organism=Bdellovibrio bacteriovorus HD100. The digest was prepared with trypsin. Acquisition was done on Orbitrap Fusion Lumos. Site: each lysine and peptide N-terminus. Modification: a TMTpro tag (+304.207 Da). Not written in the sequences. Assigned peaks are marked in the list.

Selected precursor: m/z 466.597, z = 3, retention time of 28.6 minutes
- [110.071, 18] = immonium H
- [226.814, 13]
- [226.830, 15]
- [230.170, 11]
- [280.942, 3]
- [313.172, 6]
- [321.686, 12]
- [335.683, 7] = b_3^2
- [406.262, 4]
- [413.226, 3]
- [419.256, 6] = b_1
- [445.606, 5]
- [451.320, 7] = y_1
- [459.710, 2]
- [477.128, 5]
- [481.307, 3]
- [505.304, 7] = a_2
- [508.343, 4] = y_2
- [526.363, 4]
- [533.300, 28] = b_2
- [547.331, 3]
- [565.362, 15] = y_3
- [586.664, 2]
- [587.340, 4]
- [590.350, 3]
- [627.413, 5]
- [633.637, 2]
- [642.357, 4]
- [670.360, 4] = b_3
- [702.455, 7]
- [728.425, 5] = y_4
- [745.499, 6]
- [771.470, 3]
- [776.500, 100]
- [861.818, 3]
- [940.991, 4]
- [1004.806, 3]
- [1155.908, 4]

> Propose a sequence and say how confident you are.
NNHYGGK - very strong, 99%

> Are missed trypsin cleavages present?
Zero missed sites.

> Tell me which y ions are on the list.
y1, y2, y3 and y4.